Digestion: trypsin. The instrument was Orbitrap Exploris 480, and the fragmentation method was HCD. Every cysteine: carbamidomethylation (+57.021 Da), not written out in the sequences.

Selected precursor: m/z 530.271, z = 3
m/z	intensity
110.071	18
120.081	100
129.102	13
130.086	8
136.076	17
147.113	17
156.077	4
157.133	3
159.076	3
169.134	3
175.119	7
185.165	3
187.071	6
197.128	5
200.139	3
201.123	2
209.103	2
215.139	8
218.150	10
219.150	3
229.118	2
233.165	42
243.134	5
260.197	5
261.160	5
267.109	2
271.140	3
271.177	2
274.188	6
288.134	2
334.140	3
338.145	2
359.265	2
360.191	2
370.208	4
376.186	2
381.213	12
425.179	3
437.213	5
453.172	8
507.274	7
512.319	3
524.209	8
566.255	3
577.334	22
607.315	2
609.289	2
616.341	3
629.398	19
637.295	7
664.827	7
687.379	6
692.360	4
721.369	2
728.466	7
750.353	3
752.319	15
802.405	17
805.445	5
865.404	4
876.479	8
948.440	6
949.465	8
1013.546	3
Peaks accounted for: y1+ = 147.113, y2+ = 218.150, y3+ = 381.213, y5+ = 577.334, y6+ = 692.360, y7+ = 805.445, y8+ = 876.479, y9+ = 1013.546, y9++ = 507.274, y11++ = 607.315, y12++ = 664.827, y13++ = 721.369, b2+ = 261.160, b3+ = 376.186, y1-H2O+ = 129.102, y1-NH3+ = 130.086, y2-H2O+ = 200.139, y2-NH3+ = 201.123, a2+ = 233.165, internal DA-CO = 159.076, internal PV-CO = 169.134, internal DA = 187.071, internal PV = 197.128, internal HA = 209.103, internal ID = 229.118, internal EH = 267.109, internal AEH = 338.145, internal PVY = 360.191, internal HALD = 437.213, internal DAEH = 453.172, immonium H = 110.071, immonium F = 120.081, immonium Y = 136.076
Ranked matches: {"FIDAEHALDPVYAK": "99%"}
Mods: none; Theoretical neutral mass: 1587.7933 Da; Share of listed intensity explained: 67%; Observed mass: 1587.791 Da